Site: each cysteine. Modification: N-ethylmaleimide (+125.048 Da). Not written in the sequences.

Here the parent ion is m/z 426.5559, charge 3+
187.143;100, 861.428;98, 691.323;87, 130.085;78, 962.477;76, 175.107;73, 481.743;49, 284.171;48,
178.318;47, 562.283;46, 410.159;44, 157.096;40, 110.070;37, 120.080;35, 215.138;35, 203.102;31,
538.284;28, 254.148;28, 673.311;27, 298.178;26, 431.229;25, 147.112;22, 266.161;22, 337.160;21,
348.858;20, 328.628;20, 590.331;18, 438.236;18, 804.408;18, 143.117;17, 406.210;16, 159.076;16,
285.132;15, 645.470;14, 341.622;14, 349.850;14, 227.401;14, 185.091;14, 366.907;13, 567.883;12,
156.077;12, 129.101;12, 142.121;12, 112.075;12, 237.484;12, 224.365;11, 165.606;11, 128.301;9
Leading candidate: TTLTGIEMFHK
Confidence in the match: 99%
Modified residues: none; Molecular formula: C57H92N14O17S; Calculated monoisotopic mass: 1276.6486 Da; Precursor mass error: -2.1 ppm; Bond coverage: 8 of 10; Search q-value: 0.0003; Measured neutral mass: 1276.646 Da; Stretches of unproven order: M8-F9
Annotated peaks: 110.070 = H immonium, 120.080 = F immonium, 129.101 = y1-H2O, 130.085 = y1-NH3, 147.112 = y1, 159.076 = internal-TG, 175.107 = a2, 185.091 = b2-H2O, 187.143 = internal-TL-CO, 203.102 = b2, 215.138 = internal-TL, 266.161 = y2-H2O, 284.171 = y2, 285.132 = internal-FH, 298.178 = b3-H2O, 337.160 = y5-H2O^2, 481.743 = y8^2, 538.284 = y9^2, 562.283 = y4, 673.311 = y5-H2O, 691.323 = y5, 804.408 = y6, 861.428 = y7, 962.477 = y8

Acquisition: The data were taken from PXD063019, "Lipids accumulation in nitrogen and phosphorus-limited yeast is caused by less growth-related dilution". The study covers Yarrowia lipolytica and Rhodotorula toruloides. Sample details: strain: IFO0880; material: cells; method: label-free data-dependent acquisition, Orbitrap Fusion Lumos. Proteolysis: trypsin. Dissociation method: HCD.